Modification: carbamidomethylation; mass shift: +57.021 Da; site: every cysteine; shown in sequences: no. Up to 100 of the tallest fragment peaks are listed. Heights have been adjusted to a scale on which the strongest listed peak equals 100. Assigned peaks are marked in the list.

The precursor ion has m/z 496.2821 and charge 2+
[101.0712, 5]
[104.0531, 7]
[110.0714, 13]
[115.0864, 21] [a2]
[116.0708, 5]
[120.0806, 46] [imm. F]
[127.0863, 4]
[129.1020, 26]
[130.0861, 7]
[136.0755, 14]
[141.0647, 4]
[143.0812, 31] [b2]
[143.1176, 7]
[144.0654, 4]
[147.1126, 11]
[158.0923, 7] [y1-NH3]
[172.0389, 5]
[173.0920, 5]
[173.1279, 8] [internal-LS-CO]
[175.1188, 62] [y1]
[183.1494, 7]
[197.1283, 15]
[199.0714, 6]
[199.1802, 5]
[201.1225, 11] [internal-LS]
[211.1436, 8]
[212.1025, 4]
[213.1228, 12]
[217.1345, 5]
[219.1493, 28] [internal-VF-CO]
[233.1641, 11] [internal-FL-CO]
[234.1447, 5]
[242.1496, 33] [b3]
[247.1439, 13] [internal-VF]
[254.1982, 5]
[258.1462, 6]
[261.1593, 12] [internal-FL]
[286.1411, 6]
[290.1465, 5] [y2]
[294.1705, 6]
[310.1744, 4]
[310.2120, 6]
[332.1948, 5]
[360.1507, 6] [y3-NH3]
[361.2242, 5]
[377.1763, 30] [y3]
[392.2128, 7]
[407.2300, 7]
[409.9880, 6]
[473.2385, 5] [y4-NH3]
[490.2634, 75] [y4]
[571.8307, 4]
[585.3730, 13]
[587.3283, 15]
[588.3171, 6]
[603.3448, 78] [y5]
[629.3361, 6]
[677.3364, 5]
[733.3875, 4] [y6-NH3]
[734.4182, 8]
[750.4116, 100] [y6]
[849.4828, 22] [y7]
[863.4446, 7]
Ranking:
- AAVFLLSDR: firm
Elemental formula: C45H74N12O13
Calculated monoisotopic mass: 990.5498 Da
Peptide ends: one end was not made by the enzyme

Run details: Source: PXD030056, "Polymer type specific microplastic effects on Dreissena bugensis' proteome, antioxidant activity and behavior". Biological source: Dreissena rostriformis bugensis. Sample details: material: digestive gland. Protease: trypsin. Instrument: Q Exactive HF-X.